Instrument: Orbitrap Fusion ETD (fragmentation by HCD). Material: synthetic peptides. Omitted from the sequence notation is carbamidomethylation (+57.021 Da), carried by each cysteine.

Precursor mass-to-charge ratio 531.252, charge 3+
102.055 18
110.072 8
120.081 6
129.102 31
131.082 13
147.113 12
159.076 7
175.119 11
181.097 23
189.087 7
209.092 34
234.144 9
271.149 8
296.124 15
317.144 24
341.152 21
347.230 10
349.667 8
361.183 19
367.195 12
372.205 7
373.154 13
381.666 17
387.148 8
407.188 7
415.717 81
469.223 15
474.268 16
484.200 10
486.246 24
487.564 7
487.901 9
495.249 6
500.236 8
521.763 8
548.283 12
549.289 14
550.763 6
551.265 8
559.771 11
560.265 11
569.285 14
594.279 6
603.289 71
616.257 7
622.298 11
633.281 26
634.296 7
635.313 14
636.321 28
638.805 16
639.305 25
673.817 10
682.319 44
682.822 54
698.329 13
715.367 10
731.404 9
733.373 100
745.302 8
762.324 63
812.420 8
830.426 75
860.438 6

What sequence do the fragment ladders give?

Precursor m/z 531.252 at 3+ works out to 1590.734 Da neutral mass.

y series, C-terminal residue first, counted from water plus a proton (19.018):
y1 147.113: +128.095 = K
y2 234.144: +87.031 = S
y3 347.230: +113.086 = L/I
y5 549.289: +202.059 = maybe A + M, or D + S; order not shown
y6 636.321: +87.032 = S
y7 733.373: +97.052 = P
y8 830.426: +97.053 = P
Delta mass, final y ion to intact peptide (MH+): 761.32 = a gap (residues unknown)

b series | from N-terminus | start H+ (1.007):
b? 372.205: +371.198 = a gap (residues unknown)
b? 486.246: +114.041 = N
b? 633.281: +147.035 = M(+15.99)
b? 762.324: +129.043 = E

What the steps support is (371.198 Da)NM(ox)EPPS(202.059 Da)LSK; they leave the rest open. L = Leu or Ile.

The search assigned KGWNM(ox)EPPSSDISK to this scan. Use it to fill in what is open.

KGW accounts for the 371.198 gap (calc. 371.196).
SD accounts for the 202.059 gap (calc. 202.059).
Peptide mass: 1590.735 Da (calculated).

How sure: 99%
Annotated peaks: imm E = 102.055, y1-H2O+ = 129.102, y1+ = 147.113, y2+ = 234.144, b5++ = 317.144, y3+ = 347.230, b3+ = 372.205, b6-NH3++ = 373.154, b6++ = 381.666, int. PSSD = 387.148, y8++ = 415.717, b4-NH3+ = 469.223, int. PPSSD = 484.200, b4+ = 486.246, int. PSSDI = 500.236, y5+ = 549.289, b5-CH4SO+ = 569.285, b5-NH3+ = 616.257, b5+ = 633.281, y6+ = 636.321, b6-CH4SO+ = 698.329, y7-H2O+ = 715.367, y7+ = 733.373, b6-NH3+ = 745.302, b6+ = 762.324, y8-H2O+ = 812.420, y8+ = 830.426
Probably mixed in: EPSASEEEKELGER/3 at m/z 530.58, with y1+ = 175.119, y3+ = 361.183, y4+ = 474.268, y6+ = 731.404, y7+ = 860.438